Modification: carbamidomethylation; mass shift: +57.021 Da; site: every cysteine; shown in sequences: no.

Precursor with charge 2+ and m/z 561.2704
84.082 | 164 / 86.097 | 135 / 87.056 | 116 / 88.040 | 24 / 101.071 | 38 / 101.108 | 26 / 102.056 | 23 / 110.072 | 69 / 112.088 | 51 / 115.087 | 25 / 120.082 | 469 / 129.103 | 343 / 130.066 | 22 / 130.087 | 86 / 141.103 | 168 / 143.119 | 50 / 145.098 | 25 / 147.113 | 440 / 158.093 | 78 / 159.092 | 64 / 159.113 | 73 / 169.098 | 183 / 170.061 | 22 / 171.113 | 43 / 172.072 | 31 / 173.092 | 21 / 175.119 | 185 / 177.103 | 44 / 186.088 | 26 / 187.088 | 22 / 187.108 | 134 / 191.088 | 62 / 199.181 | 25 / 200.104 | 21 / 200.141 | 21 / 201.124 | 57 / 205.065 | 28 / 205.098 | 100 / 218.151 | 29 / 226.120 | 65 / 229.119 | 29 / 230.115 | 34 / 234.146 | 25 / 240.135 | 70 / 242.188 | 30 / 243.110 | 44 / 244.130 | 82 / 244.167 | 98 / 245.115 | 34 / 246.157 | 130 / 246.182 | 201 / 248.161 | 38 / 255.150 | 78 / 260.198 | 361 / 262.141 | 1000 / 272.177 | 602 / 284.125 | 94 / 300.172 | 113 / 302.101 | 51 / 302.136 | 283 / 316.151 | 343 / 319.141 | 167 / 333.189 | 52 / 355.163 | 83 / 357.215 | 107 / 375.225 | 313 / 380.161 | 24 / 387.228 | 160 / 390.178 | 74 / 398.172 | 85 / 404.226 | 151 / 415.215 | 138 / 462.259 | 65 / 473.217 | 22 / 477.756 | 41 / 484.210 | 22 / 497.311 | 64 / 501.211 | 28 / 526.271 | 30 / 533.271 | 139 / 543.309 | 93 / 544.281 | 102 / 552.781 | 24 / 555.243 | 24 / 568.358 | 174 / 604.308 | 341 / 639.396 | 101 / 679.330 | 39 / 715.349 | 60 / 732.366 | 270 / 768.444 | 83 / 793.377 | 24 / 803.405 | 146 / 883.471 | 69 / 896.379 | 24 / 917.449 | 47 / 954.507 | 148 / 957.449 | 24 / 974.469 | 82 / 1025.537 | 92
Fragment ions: 87.06 is N immonium | 101.07 is Q immonium | 102.06 is E immonium | 112.09 is R-NH3 immonium | 120.08 is F immonium | 158.09 is y1-NH3 | 175.12 is y1 | 177.10 is a2 | 187.09 is b2-H2O | 205.10 is b2 | 230.12 is int. AGT | 243.11 is int. GNA | 319.14 is b3 | 333.19 is y3 | 390.18 is b4 | 404.23 is y4 | 501.21 is b5-NH3 | 533.27 is y5 | 604.31 is y6 | 732.37 is y7 | 803.41 is y8 | 917.45 is y9 | 957.45 is y10-NH3 | 974.47 is y10
Candidate: FGNAQAEAGTR
Assignment confidence: 99%
Modifications: none | Theoretical neutral mass: 1120.5261 Da | Explained intensity: 25% | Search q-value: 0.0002 | Taxon: Streptomyces rimosus | Precursor neutral mass: 1120.526 Da

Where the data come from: The specimen is from Streptomyces rimosus subsp. rimosus. Conditions of this sample: material: cells. Digest: trypsin. Instrument | Q Exactive HF. Fragment peaks have been charge-reduced to 1+ wherever their charge could be determined.